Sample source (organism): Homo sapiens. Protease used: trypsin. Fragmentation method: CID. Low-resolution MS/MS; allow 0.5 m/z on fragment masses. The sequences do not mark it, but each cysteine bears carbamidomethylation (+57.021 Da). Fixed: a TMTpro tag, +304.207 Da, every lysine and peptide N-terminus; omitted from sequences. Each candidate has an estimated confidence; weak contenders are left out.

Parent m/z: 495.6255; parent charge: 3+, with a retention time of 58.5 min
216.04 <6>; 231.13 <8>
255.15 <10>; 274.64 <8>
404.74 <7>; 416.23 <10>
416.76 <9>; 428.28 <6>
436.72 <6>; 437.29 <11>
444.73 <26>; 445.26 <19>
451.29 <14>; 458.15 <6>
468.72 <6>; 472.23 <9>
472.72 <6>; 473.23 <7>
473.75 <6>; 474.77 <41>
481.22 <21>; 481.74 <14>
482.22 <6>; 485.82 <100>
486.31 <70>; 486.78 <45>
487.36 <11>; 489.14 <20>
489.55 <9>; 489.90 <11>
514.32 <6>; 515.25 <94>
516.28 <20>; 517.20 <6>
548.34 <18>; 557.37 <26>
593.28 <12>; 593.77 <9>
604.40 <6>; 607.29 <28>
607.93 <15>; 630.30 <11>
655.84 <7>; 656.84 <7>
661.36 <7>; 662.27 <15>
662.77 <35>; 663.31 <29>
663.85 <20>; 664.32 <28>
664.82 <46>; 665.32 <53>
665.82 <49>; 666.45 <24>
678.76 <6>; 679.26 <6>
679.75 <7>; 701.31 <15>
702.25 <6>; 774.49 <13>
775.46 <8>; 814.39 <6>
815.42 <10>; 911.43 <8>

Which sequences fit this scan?
RLPLADGWPR
Match confidence: confident, 99%

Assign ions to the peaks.
485.82 → b6^2
515.25 → y4
607.29 → b8^2
557.37 → b2-NH3
516.28 → y4 isotope
701.31 → y6
630.30 → y5
255.15 → y2-NH3
231.13 → b1^2
911.43 → y8
655.84 → b9^2
814.39 → y7
702.25 → y6 isotope
428.28 → b5^2
514.32 → b7^2
458.15 → y3

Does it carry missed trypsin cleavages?
missed=1; after R1.

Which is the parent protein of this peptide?
Isoform 2 of Myocyte-specific enhancer factor 2B (MEF2B, Q02080-2), residues 359 to 368.

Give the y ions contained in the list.
y3, y4, y5, y6, y7 and y8.

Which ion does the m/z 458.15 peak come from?
m/z 458.15 is identified as y3, representing the last 3 residues (WPR), charge 1+.